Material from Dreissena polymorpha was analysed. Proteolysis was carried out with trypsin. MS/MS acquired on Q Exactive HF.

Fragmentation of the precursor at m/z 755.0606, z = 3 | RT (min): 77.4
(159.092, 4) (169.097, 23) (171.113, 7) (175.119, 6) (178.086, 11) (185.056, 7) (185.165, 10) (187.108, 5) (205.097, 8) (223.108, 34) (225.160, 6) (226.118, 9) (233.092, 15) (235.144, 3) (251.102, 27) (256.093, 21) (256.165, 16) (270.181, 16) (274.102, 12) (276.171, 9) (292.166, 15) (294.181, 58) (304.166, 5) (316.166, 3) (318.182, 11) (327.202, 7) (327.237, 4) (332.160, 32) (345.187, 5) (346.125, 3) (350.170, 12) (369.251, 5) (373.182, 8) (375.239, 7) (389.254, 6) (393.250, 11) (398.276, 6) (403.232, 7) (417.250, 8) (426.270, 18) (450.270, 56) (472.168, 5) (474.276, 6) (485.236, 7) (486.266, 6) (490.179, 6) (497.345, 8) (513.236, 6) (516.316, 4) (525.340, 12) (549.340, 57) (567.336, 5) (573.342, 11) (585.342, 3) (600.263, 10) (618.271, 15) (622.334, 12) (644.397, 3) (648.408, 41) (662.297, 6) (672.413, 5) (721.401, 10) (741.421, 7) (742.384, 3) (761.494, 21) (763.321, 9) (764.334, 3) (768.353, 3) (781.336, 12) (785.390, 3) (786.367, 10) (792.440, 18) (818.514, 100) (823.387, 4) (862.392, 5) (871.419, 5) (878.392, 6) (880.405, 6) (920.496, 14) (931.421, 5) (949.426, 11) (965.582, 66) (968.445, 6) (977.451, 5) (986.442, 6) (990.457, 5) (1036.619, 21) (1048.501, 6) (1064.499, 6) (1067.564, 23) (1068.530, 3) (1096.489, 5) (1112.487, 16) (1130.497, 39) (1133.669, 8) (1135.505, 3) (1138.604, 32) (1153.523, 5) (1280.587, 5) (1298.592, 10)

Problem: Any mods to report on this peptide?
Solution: No, none.

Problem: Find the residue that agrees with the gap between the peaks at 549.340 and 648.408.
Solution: Peak-to-peak difference 99.068; matches valine (V), residue mass 99.068.

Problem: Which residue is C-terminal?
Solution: It is lysine (K).

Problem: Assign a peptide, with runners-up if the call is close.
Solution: YSVYKTEDSGPAFGLVVGVFK
Confidence: 99%

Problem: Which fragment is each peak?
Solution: 818.51 y8 | 965.58 y9 | 294.18 y2 | 549.34 y5 | 450.27 y4 | 648.41 y6 | 1130.50 b10 | 223.11 a2 | 332.16 b3-H2O | 251.10 b2 | 169.10 int PA | 761.49 y7 | 1036.62 y10 | 256.17 int VVG | 1112.49 b10-H2O | 270.18 int GLV | 233.09 b2-H2O | 292.17 int YK | 350.17 b3 | 318.18 int FGL | 393.25 y3 | 1298.59 b12 | 276.17 y2-H2O | 226.12 int GPA | 1133.67 y11 | 205.10 int FG | 417.25 int FGLV | 375.24 y3-H2O | 403.23 int VGVF | 171.11 int GL | 485.24 a4 | 513.24 b4 | 986.44 b8 | 968.45 b8-H2O | 369.25 int GLVV | 304.17 int GVF | 871.42 b7 | 1280.59 b12-H2O | 567.34 y11 2+ | 187.11 int SV | 346.13 int TED | 585.34 int PAFGLV | 316.17 int PAF | 742.38 b6

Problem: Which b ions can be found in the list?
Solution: b2, b3, b4, b6, b7, b8, b10 and b12.

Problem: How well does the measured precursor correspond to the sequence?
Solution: That is an error of +1.2 ppm, since the calculated m/z is 755.0597.